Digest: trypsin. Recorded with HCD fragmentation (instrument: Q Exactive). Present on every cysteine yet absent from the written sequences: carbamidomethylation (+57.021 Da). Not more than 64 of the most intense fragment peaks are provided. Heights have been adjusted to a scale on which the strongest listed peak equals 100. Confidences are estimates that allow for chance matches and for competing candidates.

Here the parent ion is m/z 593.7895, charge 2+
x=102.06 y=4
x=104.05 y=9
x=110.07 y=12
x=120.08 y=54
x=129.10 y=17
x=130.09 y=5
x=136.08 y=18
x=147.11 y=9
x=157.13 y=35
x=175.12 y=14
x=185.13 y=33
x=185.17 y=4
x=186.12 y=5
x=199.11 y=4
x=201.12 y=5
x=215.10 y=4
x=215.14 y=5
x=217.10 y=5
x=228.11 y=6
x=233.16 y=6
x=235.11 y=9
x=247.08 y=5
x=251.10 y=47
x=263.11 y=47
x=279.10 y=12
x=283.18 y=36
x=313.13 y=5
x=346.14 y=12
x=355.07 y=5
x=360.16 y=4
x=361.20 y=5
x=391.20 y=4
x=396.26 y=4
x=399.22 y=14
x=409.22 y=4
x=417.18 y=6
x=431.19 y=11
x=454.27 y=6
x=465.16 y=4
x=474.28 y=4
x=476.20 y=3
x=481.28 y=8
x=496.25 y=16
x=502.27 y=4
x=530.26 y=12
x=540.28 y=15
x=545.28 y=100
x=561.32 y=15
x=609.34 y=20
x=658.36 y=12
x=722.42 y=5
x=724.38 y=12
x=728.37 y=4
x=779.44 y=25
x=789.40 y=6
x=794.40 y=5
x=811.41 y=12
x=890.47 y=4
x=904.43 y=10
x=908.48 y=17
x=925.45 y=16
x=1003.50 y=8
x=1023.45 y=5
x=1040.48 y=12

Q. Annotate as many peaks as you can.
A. a2 (251.10) | y7 (779.44) | y5 (609.34) | imm(Y) (136.08) | y8 (908.48) | y4 (496.25) | y1 (175.12) | b2 (279.10) | y6 (722.42) | y8-H2O (890.47) | b4 (465.16) | imm(E) (102.06) | y3 (409.22)

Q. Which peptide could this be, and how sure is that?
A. DYEGLISAYR (high, 99%)

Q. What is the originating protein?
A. Eukaryotic translation initiation factor 3 subunit C N-terminal domain-containing protein (A0A8V0X7S3, Gallus gallus), residues 40 to 49.

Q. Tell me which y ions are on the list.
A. y1, y3, y4, y5, y6, y7 and y8.

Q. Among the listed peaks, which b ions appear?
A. b2 and b4.